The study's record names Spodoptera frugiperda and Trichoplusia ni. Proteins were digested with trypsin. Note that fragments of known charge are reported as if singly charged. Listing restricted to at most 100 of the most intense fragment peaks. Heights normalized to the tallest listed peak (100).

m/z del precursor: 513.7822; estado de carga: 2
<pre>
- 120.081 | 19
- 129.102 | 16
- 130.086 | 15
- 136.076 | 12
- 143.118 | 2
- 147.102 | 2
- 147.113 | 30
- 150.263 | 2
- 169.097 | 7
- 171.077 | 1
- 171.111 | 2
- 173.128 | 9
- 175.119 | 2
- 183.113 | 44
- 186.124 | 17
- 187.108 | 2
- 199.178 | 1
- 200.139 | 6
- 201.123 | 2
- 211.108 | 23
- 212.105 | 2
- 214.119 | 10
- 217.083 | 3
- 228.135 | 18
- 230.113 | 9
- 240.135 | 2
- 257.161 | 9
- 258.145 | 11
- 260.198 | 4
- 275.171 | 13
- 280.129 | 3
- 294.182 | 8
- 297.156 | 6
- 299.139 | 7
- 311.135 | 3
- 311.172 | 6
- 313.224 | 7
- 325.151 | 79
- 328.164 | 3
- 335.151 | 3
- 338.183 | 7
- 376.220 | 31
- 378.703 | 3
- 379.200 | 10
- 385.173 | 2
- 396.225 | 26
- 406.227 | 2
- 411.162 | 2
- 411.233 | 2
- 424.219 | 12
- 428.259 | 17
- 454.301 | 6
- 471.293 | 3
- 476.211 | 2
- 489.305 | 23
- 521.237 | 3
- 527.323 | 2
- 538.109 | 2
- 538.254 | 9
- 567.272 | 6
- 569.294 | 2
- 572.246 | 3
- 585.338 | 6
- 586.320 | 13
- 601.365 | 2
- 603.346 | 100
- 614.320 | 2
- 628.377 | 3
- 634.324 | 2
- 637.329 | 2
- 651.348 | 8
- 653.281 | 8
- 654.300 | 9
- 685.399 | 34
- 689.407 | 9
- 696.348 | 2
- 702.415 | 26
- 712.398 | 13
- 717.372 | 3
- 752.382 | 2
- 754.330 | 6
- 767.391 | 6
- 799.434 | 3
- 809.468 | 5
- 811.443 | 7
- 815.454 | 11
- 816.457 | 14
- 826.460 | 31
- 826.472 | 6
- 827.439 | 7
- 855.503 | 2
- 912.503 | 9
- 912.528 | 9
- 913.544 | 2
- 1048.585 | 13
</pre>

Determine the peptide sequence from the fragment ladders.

The precursor has m/z 513.7822 and charge 2+, which gives a neutral mass of 1025.550 Da.

Starting from water plus a proton (19.018), the y series reads from the C-terminus:
y1 147.113: +128.095 = K
y2 275.171: +128.058 = Q
y3 376.220: +101.049 = T
y4 489.305: +113.085 = L/I
y5 603.346: +114.041 = N
y6 702.415: +99.069 = V
y7 816.457: +114.042 = N
Step from the last y ion to MH+: 210.10 = an open gap

Reading from the N-terminal end, the b series starts at a proton (1.007):
b? 211.108: +210.101 = an open gap
b? 325.151: +114.043 = N
b? 424.219: +99.068 = V
b? 651.348: +227.129 = a gap that fits A + R, or L/I + N, or Q + V (order open)
Last b ion to MH+ minus water: 357.20 = an open gap

That gives [210.101 Da]NVNLTQK; these steps do not settle the rest. I and L are not distinguished.

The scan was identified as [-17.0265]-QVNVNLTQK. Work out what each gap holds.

210.101 = [-17.0265]-QV (calculated 210.100)
Calculated mass 1025.551 Da; observed 1025.550 Da.

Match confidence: firm
Peak identities:
y(1)-H2O	129.102
y(1)-NH3	130.086
y(1)	147.113
a(2)	183.113
internal VN-CO	186.124
internal NL-CO	200.139
b(2)	211.108
internal TQ-H2O	212.105
internal VN	214.119
internal NL	228.135
internal TQ	230.113
y(2)-H2O	257.161
y(2)-NH3	258.145
y(2)	275.171
a(3)	297.156
b(3)	325.151
internal NVN	328.164
y(3)	376.220
a(4)	396.225
b(4)	424.219
y(4)-H2O	471.293
y(4)	489.305
b(5)-NH3	521.237
y(5)-H2O	585.338
y(5)-NH3	586.320
y(5)	603.346
b(6)-NH3	634.324
b(6)	651.348
y(6)	702.415
y(7)-NH3	799.434
y(7)	816.457